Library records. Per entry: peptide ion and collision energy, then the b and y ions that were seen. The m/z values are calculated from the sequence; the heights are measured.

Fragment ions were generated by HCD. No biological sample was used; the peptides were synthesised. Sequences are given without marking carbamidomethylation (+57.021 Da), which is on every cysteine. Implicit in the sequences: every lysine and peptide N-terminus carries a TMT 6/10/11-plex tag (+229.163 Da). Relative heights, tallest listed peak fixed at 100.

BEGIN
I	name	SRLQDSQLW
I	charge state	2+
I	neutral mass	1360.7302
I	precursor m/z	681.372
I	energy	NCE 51
m/e,I %,annotation
205.097,39,y1
317.202,39,b1
318.181,9,y2
357.727,18,b4++
415.240,100,b5++
458.756,9,b6++
473.303,30,b2
586.387,59,b3
714.446,23,b4
829.473,73,b5
916.505,20,b6
END

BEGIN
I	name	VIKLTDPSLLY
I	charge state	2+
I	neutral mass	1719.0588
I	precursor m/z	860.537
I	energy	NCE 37
m/e,I %,annotation
182.081,1,y1
295.165,2,y2
329.239,6,b1
442.323,3,b2
507.360,5,b5++
564.873,100,b6++
613.400,3,b7++
656.916,27,b8++
713.458,16,b9++
770.000,5,b10++
799.581,3,b3
912.665,2,b4
1013.712,1,b5
1128.739,9,b6
1312.824,1,b8
END

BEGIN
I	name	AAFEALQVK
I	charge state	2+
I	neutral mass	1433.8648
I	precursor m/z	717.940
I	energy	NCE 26
m/e,I %,annotation
301.207,47,b1
372.244,39,b2
376.276,100,y1
475.344,36,y2
519.313,34,b3
603.403,44,y3
648.355,48,b4
716.487,31,y4
719.393,42,b5
787.524,47,y5
832.477,38,b6
916.567,30,y6
960.535,48,b7
1059.604,45,b8
1063.635,37,y7
1134.672,40,y8
END

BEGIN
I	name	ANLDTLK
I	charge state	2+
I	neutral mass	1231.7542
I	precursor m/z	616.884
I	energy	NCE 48
m/e,I %,annotation
301.207,96,b1
376.276,79,y1
415.250,100,b2
489.360,26,y2
528.334,19,b3
590.407,32,y3
643.361,98,b4
705.434,9,y4
744.409,14,b5
932.561,3,y6
END

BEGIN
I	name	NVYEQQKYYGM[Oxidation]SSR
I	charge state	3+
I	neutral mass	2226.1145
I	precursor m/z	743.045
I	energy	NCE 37
m/e,I %,annotation
175.119,61,y1
262.151,36,y2
344.213,100,b1
349.183,27,y3
443.282,72,b2
553.240,3,y5
606.345,31,b3
674.885,30,b7++
735.387,34,b4
746.874,1,y10++
756.417,21,b8++
837.948,8,b9++
863.446,13,b5
866.459,9,b10++
983.493,4,b12++
991.505,12,b6
END

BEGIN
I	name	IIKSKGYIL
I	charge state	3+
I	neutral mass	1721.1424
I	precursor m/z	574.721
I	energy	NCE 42
m/e,I %,annotation
132.102,5,y1
245.186,8,y2
343.254,100,b1
407.302,19,b3++
450.818,8,b4++
456.338,39,b2
629.447,4,b5++
633.913,19,y7++
657.957,6,b6++
690.455,39,y8++
739.489,8,b7++
813.596,5,b3
822.529,13,y5
900.628,3,b4
909.561,23,y6
1266.819,3,y7
END

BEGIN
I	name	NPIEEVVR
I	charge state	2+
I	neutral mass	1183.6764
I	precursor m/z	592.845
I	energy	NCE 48
m/e,I %,annotation
175.119,96,y1
274.187,14,y2
344.213,100,b1
373.256,27,y3
421.243,1,y7++
441.266,16,b2
502.298,23,y4
554.350,25,b3
631.341,11,y5
683.393,44,b4
744.425,7,y6
812.435,35,b5
841.478,23,y7
911.504,2,b6
END